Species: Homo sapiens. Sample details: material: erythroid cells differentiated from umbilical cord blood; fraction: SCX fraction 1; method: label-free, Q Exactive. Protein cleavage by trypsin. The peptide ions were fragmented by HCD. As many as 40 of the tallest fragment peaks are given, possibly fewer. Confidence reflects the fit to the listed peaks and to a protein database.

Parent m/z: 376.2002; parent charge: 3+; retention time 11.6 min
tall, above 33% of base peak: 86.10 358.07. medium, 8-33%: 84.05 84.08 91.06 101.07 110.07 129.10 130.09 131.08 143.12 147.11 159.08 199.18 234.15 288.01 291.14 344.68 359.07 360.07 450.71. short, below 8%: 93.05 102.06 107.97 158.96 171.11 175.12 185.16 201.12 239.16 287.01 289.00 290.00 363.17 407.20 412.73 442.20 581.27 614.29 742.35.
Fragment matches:
Imm-L/I 86.10
y1-H2O 129.10
y1 147.11
a2 199.18
Imm-K-NH3 84.08
y8 2+ 450.71
y1-NH3 130.09
int SA-CO 131.08
Imm-Q-NH3 84.05
int SA 159.08
Imm-H 110.07
Imm-Q 101.07
y2 234.15
y7 2+ 407.20
y5 614.29
int IS 201.12
y8-NH3 2+ 442.20
y6-NH3 2+ 363.17
y6 742.35
Top hit: LISAQHN(deam)QSK - 55%; LISAQHNQ(deam)SK - 40%
Protein: Spectrin alpha chain, erythrocytic 1 (SPTA1, P02549)
Protein's organism: Homo sapiens